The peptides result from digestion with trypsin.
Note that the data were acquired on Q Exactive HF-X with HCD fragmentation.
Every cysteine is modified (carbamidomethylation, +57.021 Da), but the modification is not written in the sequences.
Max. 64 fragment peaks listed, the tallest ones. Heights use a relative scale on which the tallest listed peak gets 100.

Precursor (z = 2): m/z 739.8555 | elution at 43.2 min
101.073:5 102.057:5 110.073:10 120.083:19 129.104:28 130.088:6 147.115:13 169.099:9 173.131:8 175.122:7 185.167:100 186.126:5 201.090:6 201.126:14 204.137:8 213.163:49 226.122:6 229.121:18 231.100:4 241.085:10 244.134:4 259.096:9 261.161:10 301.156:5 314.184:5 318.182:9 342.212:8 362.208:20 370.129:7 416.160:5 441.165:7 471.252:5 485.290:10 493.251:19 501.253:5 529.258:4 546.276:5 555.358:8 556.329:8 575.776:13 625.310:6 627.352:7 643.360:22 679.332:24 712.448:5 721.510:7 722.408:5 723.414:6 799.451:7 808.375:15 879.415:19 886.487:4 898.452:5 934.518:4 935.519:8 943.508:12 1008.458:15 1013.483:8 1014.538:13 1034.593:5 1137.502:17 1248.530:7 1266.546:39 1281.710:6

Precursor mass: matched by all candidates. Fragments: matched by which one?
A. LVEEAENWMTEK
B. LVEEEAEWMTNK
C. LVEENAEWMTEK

Choice B, LVEEEAEWMTNK.

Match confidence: 0.99
Ion assignments: imm(E) 102.057; y1-H2O 129.104; y1-NH3 130.088; y1 147.115; a2 185.167; int EA 201.090; int VE-CO 201.126; b2 213.163; int VE 229.121; int EE-CO 231.100; int EE-H2O 241.085; y2-NH3 244.134; int EE 259.096; y2 261.161; y3 362.208; b4 471.252; y4 493.251; y5 679.332; y6 808.375; y7 879.415; y8 1008.458; y9 1137.502; y10-H2O 1248.530; y10 1266.546
Apparently also in the isolation window: FGGGNILM[Oxidation]KPAVAGSGVSAGGPVR/3 at m/z 739.07, with y1 175.122; y5 485.290; b6 546.276; y6 556.329; y7 643.360; y9 799.451; y10 886.487; y11 943.508; y15 1281.710